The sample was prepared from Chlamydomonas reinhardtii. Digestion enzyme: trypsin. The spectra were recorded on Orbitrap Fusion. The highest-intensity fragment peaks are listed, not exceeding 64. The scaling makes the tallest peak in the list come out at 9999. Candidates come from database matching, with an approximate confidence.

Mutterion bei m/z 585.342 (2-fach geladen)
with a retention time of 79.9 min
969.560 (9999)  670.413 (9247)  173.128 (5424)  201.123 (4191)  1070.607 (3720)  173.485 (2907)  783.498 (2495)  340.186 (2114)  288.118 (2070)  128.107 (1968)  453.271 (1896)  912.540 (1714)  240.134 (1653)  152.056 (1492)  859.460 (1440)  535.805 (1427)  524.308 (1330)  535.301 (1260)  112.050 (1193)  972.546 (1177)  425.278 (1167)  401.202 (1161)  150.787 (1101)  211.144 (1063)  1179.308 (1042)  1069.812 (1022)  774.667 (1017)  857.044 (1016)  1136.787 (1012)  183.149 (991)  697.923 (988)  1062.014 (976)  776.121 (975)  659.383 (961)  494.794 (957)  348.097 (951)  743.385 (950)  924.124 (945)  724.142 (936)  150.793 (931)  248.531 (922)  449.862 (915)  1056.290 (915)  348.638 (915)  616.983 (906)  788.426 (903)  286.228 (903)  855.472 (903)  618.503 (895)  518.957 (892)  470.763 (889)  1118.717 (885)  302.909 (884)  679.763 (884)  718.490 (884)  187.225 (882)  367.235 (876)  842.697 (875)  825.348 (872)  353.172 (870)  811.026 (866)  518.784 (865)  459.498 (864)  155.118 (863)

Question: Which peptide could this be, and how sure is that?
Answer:
* VTGELPIEIAK [0.99]

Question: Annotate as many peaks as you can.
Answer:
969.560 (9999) [y9]  670.413 (9247) [y6]  173.128 (5424) [a2]  201.123 (4191) [b2]  1070.607 (3720) [y10]  173.485 (2907) [?]  783.498 (2495) [y7]  340.186 (2114) [int(ELP)]  288.118 (2070) [int(TGE)]  128.107 (1968) [?]  453.271 (1896) [int(ELPI)]  912.540 (1714) [y8]  240.134 (1653) [b3-H2O]  152.056 (1492) [?]  859.460 (1440) [?]  535.805 (1427) [y10 2+]  524.308 (1330) [int(PIEIA)]  535.301 (1260) [?]  112.050 (1193) [?]  972.546 (1177) [?]  425.278 (1167) [?]  401.202 (1161) [int(TGEL)]  150.787 (1101) [?]  211.144 (1063) [?]  1179.308 (1042) [?]  1069.812 (1022) [?]  774.667 (1017) [?]  857.044 (1016) [?]  1136.787 (1012) [?]  183.149 (991) [?]  697.923 (988) [?]  1062.014 (976) [?]  776.121 (975) [?]  659.383 (961) [?]  494.794 (957) [?]  348.097 (951) [?]  743.385 (950) [?]  924.124 (945) [?]  724.142 (936) [?]  150.793 (931) [?]  248.531 (922) [?]  449.862 (915) [?]  1056.290 (915) [?]  348.638 (915) [?]  616.983 (906) [?]  788.426 (903) [?]  286.228 (903) [?]  855.472 (903) [?]  618.503 (895) [?]  518.957 (892) [?]  470.763 (889) [?]  1118.717 (885) [?]  302.909 (884) [?]  679.763 (884) [?]  718.490 (884) [?]  187.225 (882) [?]  367.235 (876) [?]  842.697 (875) [?]  825.348 (872) [?]  353.172 (870) [?]  811.026 (866) [?]  518.784 (865) [?]  459.498 (864) [?]  155.118 (863) [?]

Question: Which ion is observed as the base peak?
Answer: m/z 969.560 is y9: the last 9 residues (GELPIEIAK), charge 1+.